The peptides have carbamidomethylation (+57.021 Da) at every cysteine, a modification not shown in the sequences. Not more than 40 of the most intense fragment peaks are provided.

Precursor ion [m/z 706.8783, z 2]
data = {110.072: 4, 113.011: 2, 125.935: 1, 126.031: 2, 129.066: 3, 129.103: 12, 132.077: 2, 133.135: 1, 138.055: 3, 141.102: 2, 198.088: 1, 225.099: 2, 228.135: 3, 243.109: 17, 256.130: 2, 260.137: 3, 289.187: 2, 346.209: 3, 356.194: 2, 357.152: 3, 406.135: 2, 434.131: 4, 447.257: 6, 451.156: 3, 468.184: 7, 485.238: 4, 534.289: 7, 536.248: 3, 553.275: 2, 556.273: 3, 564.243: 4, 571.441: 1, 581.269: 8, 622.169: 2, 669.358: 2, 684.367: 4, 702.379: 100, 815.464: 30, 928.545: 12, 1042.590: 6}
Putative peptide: GANQNIIPASTGAAK (0.99)
Modifications: none
Chemical formula: C59H101N19O21
Calculated mass: 1411.7419 Da
Matched intensity: 84%
From protein: Glyceraldehyde-3-phosphate dehydrogenase (A0A913WWP2)
Taxon: Exaiptasia diaphana
Measured neutral mass: 1411.742 Da
Peak annotations: y3 at 289.187, y4 at 346.209, y5 at 447.257, y6 at 534.289, y8 at 702.379, y9 at 815.464, y10 at 928.545, y11 at 1042.590, b2 at 129.066, b3 at 243.109, y1-H2O at 129.103, y8-H2O at 684.367, y14-H2O 2+ at 669.358, b3-H2O at 225.099, b5-NH3 at 468.184, b6-NH3 at 581.269, int. NI at 228.135, int. PAS at 256.130, int. QNI at 356.194, int. NQN at 357.152, int. PASTGA at 485.238

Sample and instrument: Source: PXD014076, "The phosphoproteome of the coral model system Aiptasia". Source organism: Exaiptasia diaphana. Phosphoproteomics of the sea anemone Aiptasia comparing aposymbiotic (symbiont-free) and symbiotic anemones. The digesting enzyme was trypsin. Peaks come from MaxQuant's processed lists, in which most multiply charged fragments are given as 1+.